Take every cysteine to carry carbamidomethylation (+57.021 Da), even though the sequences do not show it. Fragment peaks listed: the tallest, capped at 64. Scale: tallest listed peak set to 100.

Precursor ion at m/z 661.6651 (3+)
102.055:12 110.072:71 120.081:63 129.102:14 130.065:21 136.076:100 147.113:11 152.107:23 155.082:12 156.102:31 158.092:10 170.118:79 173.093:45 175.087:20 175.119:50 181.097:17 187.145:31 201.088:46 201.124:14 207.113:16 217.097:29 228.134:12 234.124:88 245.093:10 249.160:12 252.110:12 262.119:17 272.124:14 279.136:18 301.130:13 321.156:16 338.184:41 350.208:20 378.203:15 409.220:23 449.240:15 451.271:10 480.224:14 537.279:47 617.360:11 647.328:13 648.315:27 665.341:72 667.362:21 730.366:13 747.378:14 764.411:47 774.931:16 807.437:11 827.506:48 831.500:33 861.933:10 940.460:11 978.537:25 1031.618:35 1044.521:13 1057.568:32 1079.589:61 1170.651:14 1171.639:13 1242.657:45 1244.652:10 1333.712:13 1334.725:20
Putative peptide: NFDINHYTK[+86.0368]VQQAYR - 90%
Chemical formula: C89H131N25O27
Monoisotopic mass: 1981.9646 Da
Intensity explained: 51%
Cleavages seen: 11 of 14
Measured neutral mass: 1981.973 Da
Residues whose order the peaks leave open: N1-F2, D3-I4, N5-H6
Ion assignments: 110.07: imm H, 120.08: imm F, 136.08: imm Y, 158.09: y1-NH3, 175.12: y1, 228.13: internal IN, 234.12: a2, 245.09: b2-NH3, 252.11: internal NH, 262.12: b2, 301.13: internal HY, 321.16: y2-NH3, 338.18: y2, 409.22: y3, 480.22: internal DINH, 537.28: y4, 648.32: y5-NH3, 665.34: y5, 747.38: y11 2+, 764.41: y6, 978.54: y7, 1079.59: y8, 1242.66: y9

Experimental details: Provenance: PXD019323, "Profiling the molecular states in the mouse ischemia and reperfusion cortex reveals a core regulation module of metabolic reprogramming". Organism(s): Mus musculus. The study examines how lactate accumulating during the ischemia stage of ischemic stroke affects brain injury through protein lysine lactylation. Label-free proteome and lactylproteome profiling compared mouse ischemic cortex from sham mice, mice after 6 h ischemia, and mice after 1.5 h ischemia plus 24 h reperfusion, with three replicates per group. The digestion used trypsin. The instrument in this experiment was Q Exactive Plus; ions were fragmented by HCD.